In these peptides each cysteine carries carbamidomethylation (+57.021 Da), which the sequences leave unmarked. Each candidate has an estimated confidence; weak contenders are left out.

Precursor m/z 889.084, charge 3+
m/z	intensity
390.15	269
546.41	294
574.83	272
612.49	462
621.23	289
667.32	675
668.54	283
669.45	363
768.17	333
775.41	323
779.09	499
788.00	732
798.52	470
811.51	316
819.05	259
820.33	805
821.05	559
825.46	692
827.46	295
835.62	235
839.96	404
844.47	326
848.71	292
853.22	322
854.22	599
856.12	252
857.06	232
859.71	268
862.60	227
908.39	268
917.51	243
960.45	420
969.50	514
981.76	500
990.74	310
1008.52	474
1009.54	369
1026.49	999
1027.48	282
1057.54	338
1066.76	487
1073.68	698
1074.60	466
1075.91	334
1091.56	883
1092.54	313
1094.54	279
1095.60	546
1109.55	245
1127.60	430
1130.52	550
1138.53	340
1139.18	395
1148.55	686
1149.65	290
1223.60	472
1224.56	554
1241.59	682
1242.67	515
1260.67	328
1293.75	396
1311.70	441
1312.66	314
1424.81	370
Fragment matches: {"y3": 390.15, "b10^2": 546.41, "b11^2": 574.83, "y12^2": 621.23, "y5": 667.32, "y15^2": 788.00, "b15^2": 820.33, "y7": 825.46, "y16-18^2": 835.62, "b16-18^2": 839.96, "y16^2": 844.47, "b16^2": 848.71, "b9-18": 960.45, "y9": 969.50, "y18^2": 990.74, "y10": 1026.49, "y10 isotope": 1027.48, "y20^2": 1075.91, "b10": 1091.56, "b10 isotope": 1092.54, "y11-18": 1109.55, "y11": 1127.60, "b22^2": 1138.53, "b11": 1148.55, "b11 isotope": 1149.65, "y12": 1241.59, "y12 isotope": 1242.67, "b12": 1311.70, "b12 isotope": 1312.66, "b13": 1424.81}
Peptide call: QTTGQGLEYIGYINTGSGGTNYNEK
Estimated confidence: near certain, 99%
Lower-ranked matches: none
Calculated mass: 2664.2304 Da
Share of listed intensity explained: 50%
Source protein: Ig-like domain-containing protein (A0ABK0LF31)
Precursor neutral mass: 2664.230 Da
Order taken from the database: Q1-Q5, G6-L7, E8-Y9, S17-G18, G19-T20, N21-Y22, N23-K25

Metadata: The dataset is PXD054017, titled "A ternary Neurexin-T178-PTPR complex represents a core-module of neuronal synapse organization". The study covers Mus musculus and Rattus norvegicus. Conditions of this sample: material: brain membrane fraction; treatment: affinity purification with anti-NLGN3; method: Orbitrap Elite, CID top10. The protease here was trypsin. Fragmentation was carried out by CID. Low-resolution MS/MS; allow 0.5 m/z on fragment masses.